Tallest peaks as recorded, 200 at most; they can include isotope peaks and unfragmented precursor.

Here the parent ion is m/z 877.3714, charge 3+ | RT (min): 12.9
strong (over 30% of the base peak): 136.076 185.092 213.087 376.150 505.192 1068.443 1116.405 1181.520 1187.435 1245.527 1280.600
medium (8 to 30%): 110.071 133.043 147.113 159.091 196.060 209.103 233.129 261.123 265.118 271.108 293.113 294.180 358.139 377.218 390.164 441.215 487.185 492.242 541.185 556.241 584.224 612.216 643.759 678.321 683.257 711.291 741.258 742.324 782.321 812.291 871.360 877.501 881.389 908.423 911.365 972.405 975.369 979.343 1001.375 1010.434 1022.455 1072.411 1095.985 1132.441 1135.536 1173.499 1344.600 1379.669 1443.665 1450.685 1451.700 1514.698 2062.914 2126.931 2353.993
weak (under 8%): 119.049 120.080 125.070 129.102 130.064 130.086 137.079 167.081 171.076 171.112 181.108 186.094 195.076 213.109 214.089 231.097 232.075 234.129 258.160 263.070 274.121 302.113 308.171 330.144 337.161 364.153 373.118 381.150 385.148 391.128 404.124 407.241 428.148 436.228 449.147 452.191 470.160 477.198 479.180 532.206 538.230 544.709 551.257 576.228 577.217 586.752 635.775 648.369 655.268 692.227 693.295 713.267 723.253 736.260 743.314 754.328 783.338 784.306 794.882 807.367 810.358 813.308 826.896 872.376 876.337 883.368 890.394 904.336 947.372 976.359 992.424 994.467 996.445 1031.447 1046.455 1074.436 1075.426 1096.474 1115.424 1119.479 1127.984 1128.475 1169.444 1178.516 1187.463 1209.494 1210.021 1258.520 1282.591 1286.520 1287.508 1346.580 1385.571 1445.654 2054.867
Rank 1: DPYEAC(cam)DGAHAVVIC(cam)TEWDM(ox)FK
Probability correct: 0.99
Competing matches: n/a
Modified residues: carbamidomethylation on C6, carbamidomethylation on C15 and oxidation on M20; Calculated monoisotopic mass: 2629.0923 Da; Error: +0.0 ppm; Cleavages seen: 18 of 21; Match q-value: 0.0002
Explained peaks: 110.071 H immonium, 120.080 F immonium, 129.102 y1-H2O, 130.086 y1-NH3, 133.043 C(cam) immonium, 136.076 Y immonium, 137.079 Y immonium M+1, 147.113 y1, 159.091 W immonium, 171.112 int AV, 181.108 int AH-CO, 185.092 a2, 186.094 a2 M+1, 195.076 b2-H2O, 209.103 int AH, 213.087 b2, 214.089 b2 M+1, 231.097 int TE, 232.075 int AC(cam), 233.129 int PY-CO, 261.123 int PY, 263.070 int DM(ox), 265.118 int YE-CO, 274.121 int IC(cam), 293.113 int YE, 294.180 y2, 302.113 int WD, 308.171 int HAV, 337.161 int GAHA, 358.139 b3-H2O, 373.118 int C(cam)TE-H2O, 376.150 b3, 377.218 y3-CH4SO, 381.150 int DGAH, 390.164 int PYE, 391.128 int C(cam)TE, 404.124 int AC(cam)DG, 407.241 int HAVV, 441.215 y3, 449.147 int WDM(ox), 477.198 a4, 487.185 b4-H2O, 492.242 y4-CH4SO, 505.192 b4, 532.206 int TEWD, 538.230 y4-H2O, 556.241 y4, 576.228 b5, 643.759 b12^2, 678.321 y5-CH4SO, 693.295 b13^2, 736.260 b6, 742.324 y5, 807.367 y6-CH4SO, 871.360 y6, 972.405 y7, 979.343 b9, 1068.443 y8-CH4SO, 1095.985 y19-CH4SO^2, 1115.424 y8-NH3, 1116.405 b10, 1119.479 y19-NH3^2, 1127.984 y19^2, 1132.441 y8, 1169.444 b11-H2O, 1181.520 y9-CH4SO, 1187.435 b11, 1245.527 y9, 1258.520 a12, 1280.600 y10-CH4SO, 1286.520 b12, 1344.600 y10, 1379.669 y11-CH4SO, 1385.571 b13, 1443.665 y11, 1514.698 y12, 2054.867 y17

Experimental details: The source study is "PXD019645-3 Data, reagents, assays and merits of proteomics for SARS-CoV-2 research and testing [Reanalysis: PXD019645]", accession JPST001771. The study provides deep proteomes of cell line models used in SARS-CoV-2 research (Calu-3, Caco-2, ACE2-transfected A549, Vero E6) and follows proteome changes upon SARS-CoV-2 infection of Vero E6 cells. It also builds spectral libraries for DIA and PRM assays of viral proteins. Sample details: material: cells. Digestion was done with trypsin. Recorded on Orbitrap Fusion Lumos.